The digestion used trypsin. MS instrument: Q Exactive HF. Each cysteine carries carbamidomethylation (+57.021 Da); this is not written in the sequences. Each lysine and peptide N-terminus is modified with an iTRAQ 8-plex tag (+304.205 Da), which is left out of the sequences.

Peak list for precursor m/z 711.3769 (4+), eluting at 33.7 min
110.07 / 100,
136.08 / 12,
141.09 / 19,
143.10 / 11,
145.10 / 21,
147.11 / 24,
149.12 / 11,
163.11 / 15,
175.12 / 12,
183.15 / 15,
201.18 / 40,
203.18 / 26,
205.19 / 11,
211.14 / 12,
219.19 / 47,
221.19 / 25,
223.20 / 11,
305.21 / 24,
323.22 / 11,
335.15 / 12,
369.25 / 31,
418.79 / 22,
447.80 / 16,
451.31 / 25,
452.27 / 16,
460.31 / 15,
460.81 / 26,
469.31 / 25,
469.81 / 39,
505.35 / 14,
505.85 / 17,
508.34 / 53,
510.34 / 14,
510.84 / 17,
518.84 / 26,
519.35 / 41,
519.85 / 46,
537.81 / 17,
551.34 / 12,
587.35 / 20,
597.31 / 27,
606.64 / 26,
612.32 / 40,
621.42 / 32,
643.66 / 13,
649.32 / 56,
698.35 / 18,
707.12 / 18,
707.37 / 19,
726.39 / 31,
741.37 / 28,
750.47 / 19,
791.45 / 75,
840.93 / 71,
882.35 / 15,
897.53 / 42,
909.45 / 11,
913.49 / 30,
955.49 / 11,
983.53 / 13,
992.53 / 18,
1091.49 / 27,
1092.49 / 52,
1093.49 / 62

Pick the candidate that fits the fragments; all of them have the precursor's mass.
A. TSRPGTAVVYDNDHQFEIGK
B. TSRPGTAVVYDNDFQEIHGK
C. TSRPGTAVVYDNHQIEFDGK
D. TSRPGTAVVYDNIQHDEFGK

A, TSRPGTAVVYDNDHQFEIGK.

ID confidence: 99%
Peak annotations:
  110.07 Imm-H
  136.08 Imm-Y
  451.31 y1
  508.34 y2
  537.81 b8 2+
  587.35 b9 2+
  606.64 b14 3+
  621.42 y3
  649.32 b15 3+
  698.35 b16 3+
  707.12 parent-NH3 4+
  707.37 parent-NH3 4+ isotope
  726.39 b11 2+
  741.37 b17 3+
  750.47 y4
  840.93 b13 2+
  897.53 y5
  909.45 b14 2+